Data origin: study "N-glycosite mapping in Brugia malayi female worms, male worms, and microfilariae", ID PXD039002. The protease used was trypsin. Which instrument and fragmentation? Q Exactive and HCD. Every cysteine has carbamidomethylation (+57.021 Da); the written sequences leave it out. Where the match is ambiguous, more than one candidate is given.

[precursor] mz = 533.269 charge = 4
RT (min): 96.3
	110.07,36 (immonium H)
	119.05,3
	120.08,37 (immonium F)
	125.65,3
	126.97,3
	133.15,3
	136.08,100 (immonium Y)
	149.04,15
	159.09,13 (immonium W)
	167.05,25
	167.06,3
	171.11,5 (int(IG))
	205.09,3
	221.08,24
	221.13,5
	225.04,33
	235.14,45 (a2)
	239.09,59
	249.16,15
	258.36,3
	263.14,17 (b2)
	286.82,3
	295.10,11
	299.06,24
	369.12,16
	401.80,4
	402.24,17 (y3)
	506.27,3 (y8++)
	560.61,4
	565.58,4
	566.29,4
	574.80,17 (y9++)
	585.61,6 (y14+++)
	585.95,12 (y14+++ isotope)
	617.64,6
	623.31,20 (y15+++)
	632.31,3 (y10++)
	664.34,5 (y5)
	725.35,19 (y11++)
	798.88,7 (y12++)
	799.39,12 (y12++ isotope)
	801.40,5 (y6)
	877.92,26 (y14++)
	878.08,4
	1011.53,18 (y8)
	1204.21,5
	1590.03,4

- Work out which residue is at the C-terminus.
  Arginine, written R.

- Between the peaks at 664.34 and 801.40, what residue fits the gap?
  A gap of 137.06 fits histidine (H), residue mass 137.06.

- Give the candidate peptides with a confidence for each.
  VYIGTFWDHPLHFDINR [99%]

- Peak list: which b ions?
  b2.

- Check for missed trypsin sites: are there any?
  Missed cleavages: none.

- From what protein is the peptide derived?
  BMA-RME-1, isoform b (Bma-rme-1, A0A1I9G8A8), residues 261 to 277.